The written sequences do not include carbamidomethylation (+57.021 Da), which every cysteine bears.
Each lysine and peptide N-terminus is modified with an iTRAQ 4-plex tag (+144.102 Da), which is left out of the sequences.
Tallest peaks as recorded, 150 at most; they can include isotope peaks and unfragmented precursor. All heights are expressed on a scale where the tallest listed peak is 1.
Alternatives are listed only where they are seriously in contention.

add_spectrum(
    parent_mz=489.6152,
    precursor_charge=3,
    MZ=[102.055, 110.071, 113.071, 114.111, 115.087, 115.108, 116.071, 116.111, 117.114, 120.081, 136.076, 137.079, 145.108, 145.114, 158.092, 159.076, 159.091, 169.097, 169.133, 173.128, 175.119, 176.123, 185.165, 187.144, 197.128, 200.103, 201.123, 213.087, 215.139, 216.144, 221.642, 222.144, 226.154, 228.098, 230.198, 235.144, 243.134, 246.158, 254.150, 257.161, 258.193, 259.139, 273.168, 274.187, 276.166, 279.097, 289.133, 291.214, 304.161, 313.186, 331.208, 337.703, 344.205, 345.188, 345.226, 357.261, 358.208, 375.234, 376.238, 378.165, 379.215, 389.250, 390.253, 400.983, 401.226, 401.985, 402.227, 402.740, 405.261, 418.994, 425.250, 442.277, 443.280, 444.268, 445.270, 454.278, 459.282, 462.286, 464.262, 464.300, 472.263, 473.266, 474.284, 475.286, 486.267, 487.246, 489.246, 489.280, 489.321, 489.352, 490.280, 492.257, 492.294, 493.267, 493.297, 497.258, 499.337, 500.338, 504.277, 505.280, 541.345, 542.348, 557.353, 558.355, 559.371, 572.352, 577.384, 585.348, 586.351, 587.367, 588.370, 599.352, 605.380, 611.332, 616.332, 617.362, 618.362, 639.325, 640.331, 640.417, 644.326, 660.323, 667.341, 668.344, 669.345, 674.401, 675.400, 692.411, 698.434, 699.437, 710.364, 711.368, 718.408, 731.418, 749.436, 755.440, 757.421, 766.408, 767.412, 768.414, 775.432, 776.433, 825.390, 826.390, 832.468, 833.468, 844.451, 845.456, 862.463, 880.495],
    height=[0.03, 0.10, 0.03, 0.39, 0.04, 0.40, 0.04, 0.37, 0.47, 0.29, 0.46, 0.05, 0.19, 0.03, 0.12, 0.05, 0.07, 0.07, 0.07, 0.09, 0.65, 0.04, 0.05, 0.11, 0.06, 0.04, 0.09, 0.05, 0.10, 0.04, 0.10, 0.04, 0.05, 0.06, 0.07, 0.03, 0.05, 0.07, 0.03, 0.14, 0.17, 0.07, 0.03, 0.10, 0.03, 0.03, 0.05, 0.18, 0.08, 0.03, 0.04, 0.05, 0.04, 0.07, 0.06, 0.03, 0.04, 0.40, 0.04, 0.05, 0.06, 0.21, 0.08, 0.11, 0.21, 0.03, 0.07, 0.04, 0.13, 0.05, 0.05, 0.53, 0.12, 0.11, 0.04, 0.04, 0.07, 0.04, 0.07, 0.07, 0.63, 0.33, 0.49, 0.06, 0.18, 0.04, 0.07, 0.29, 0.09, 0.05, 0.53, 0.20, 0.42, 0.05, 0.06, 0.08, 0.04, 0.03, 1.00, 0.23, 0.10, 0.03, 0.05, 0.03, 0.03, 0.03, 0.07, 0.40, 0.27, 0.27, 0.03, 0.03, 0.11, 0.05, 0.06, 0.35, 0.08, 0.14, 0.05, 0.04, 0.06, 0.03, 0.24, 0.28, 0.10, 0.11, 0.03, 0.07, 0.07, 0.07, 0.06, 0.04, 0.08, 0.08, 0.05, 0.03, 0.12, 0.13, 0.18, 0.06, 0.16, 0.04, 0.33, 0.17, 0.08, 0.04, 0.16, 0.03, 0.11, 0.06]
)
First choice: IFSLSGTLETVR, 0.99
Chemical formula: C63[13C]3H111N16[15N]O20 | Calculated monoisotopic mass: 1465.8262 Da | Share of listed intensity explained: 49% | Bond coverage: 11 of 11 | Source protein: Polymerase delta-interacting protein 2 (Poldip2, Q91VA6) | Residues: 286-297 | Neutral mass: 1465.824 Da | Residues the ladder does not order: none
Peak labels: immonium E 102.055, tag reporter 114.111, tag reporter 115.108, tag reporter 116.111, tag reporter 117.114, immonium F 120.081, tag ion 145.108, y1-NH3 158.092, internal GT 159.076, internal SL-CO 173.128, y1 175.119, y1 13C 176.123, internal TL-CO 187.144, internal TL-H2O 197.128, internal SL 201.123, internal TL 215.139, a1 230.198, internal LE 243.134, y2-NH3 257.161, b1 258.193, y2 274.187, y3-NH3 358.208, y3 375.234, y3 13C 376.238, y7-H2O++ 379.215, b2 405.261, a3 464.300, b3-H2O 474.284, b3-H2O 13C 475.286, y4-H2O 486.267, y4-NH3 487.246, b3 492.294, b3 13C 493.297, y4 504.277, y4 13C 505.280, a4 577.384, b4-H2O 587.367, b4-H2O 13C 588.370, y5-H2O 599.352, b4 605.380, y5 617.362, y5 13C 618.362, b5-H2O 674.401, b5-H2O 13C 675.400, b5 692.411, y6 718.408, b6-H2O 731.418, b6 749.436, y7-H2O 757.421, y7 775.432, y7 13C 776.433, b7-H2O 832.468, b7-H2O 13C 833.468, y8-H2O 844.451, y8-H2O 13C 845.456, y8 862.463

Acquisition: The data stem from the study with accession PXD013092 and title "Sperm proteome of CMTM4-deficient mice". Sample source (organism): Mus musculus. Digest: trypsin. Acquired on Q Exactive.